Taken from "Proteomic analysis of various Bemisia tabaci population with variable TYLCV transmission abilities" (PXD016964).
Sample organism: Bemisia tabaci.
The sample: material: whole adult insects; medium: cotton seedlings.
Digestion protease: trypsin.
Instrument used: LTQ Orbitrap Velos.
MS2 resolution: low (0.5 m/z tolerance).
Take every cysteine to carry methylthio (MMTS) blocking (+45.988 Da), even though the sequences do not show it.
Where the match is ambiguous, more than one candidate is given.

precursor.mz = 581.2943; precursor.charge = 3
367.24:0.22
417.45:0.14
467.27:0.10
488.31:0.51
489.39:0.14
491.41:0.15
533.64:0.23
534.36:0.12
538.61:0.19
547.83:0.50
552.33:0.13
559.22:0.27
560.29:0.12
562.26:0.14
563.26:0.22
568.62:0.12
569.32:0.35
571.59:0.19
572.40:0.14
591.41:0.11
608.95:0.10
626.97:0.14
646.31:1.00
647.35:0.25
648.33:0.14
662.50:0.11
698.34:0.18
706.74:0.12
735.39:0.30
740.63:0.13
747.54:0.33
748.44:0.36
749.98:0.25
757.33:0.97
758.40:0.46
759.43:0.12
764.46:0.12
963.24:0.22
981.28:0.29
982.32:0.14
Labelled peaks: 467.27: y4-H2O; 547.83: b10^2+; 563.26: y9^2+; 706.74: y12^2+; 735.39: y6; 749.98: b13^2+; 757.33: y13^2+
Matches:
  DITEASVYQSYQLPK	strong, 90%
Calculated mass: 1740.8570 Da
Bond coverage: 6 of 14
Organism: Bemisia tabaci
Measured neutral mass: 1740.861 Da
Order not fixed by the main ion series: D1-I2, E4-S6, V7-Q9, Y11-L13, P14-K15